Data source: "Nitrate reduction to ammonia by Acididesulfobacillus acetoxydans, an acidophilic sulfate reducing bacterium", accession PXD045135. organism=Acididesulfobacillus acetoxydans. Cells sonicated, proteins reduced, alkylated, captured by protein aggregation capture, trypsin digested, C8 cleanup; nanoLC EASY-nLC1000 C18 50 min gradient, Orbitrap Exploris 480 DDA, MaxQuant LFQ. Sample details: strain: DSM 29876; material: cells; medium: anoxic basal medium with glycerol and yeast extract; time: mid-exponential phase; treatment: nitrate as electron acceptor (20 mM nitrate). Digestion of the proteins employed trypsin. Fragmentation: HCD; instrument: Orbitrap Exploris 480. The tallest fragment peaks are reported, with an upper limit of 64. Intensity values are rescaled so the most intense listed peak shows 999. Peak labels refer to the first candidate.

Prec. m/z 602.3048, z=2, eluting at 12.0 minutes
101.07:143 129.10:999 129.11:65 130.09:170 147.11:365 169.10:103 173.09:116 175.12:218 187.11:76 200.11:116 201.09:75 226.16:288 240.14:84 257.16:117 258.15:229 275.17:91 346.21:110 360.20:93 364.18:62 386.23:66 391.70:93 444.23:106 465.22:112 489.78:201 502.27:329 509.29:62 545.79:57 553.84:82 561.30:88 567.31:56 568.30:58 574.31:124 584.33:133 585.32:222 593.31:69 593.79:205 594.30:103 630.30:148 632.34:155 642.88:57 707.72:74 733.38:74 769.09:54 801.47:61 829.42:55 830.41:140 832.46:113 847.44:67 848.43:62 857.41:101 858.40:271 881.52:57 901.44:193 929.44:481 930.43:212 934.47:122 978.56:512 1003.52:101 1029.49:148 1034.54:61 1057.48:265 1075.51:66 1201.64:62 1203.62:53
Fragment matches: y(1) = 147.11 | y(2) = 275.17 | y(3) = 346.21 | y(5) = 574.31 | y(8) = 1003.52 | y(8)++ = 502.27 | b(2) = 201.09 | b(4) = 444.23 | b(5) = 630.30 | b(6)++ = 364.18 | b(7) = 858.40 | b(8) = 929.44 | b(8)++ = 465.22 | y(1)-H2O = 129.10 | y(1)-NH3 = 130.09 | y(2)-H2O = 257.16 | y(2)-NH3 = 258.15 | a(2) = 173.09 | a(7) = 830.41 | precursor-NH3++ = 593.79 | Q immonium = 101.07 | R immonium = 129.11
Proposed peptides:
1. AESRWPMAQK: almost certain, 99%
Formula: C52H82N16O15S | Precursor mass error: +7.0 ppm | Matched intensity: 48% | Backbone bonds with an ion: 7 of 9 | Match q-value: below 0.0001 | From protein: Multiple sugar-binding periplasmic receptor ChvE (DEACI_0417, A0A8S0WW24) | Organism: Acididesulfobacillus acetoxydans | Measured neutral mass: 1202.595 Da